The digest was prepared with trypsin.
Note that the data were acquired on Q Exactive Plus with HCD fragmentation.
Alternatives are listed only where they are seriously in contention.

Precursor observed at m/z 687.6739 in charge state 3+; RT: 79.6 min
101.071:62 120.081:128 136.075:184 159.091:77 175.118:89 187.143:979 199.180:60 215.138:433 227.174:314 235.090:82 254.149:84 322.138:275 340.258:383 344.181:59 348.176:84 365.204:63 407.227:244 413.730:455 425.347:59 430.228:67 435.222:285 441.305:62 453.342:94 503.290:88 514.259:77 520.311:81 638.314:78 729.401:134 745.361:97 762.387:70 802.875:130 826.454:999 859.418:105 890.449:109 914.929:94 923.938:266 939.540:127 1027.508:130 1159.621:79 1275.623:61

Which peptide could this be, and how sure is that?
TIELDDVTFHQC(cam)VNLTR
How sure: near certain

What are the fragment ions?
187.143 → a2
215.138 → b2
923.938 → y15^2+
802.875 → y13^2+
1027.508 → y8
120.081 → Imm-F
890.449 → y7
859.418 → y14^2+
745.361 → y12^2+
914.929 → y15-18^2+
175.118 → y1
503.290 → y4
638.314 → y10^2+
514.259 → y8^2+
762.387 → y6
101.071 → Imm-Q
1275.623 → y10
344.181 → b3
Another precursor seems to contribute: ITGYLPPGGPFVR, 2+, precursor 687.38. Ions: b4 435.222, y7 729.401, y8 826.454, y9 939.540, y11 1159.621